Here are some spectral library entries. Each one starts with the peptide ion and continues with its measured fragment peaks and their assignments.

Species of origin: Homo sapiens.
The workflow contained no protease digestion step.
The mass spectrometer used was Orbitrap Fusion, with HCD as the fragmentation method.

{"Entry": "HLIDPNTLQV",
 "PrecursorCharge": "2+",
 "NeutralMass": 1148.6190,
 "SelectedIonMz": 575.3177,
 "mzs": [84.044, 84.080, 86.096, 101.071, 110.071, 118.086, 120.080, 129.102, 132.101, 136.075, 157.133, 165.054, 173.128, 173.485, 174.055, 182.081, 183.112, 187.144, 223.155, 228.134, 229.118, 230.081, 242.150, 246.144, 251.150, 269.113, 295.140, 311.105, 346.223, 359.229, 364.234, 387.200, 396.206, 443.743, 452.748, 479.261, 507.772, 508.267, 516.778, 517.238, 534.776, 535.276, 543.485, 555.475, 563.477, 566.310, 571.657, 581.455, 585.703, 590.253, 592.508, 594.424, 656.462, 690.357, 773.394, 781.327, 791.404, 879.393, 880.395, 886.475, 904.489, 920.382, 967.426, 1032.547],
 "intensities": [160, 203, 563, 125, 224, 113, 112, 327, 65, 300, 93, 89, 114, 113, 80, 238, 176, 66, 231, 437, 285, 70, 99, 520, 346, 367, 79, 68, 178, 72, 113, 162, 194, 292, 437, 462, 122, 105, 298, 77, 111, 149, 80, 77, 82, 128, 62, 86, 62, 64, 86, 77, 61, 223, 301, 62, 589, 74, 267, 89, 999, 78, 74, 110],
 "annotation": ["Imm-Q-NH3", "", "Imm-L/I", "Imm-Q", "Imm-H", "y1+", "", "", "", "", "", "", "", "", "", "", "", "", "a2+", "y2-H2O+", "y2-NH3+", "", "int LQ", "y2+", "b2+", "", "", "", "b3-H2O+", "y3+", "b3+", "b7-H2O++", "b7++", "b8-H2O++", "b8++", "b4+", "b9-H2O++", "b9-NH3++", "b9++", "", "", "", "", "", "", "precursor-H2O++", "", "", "", "", "", "", "", "b6+", "b7-H2O+", "", "b7+", "", "", "b8-H2O+", "b8+", "", "", "b9+"]}
Confidence: 0.99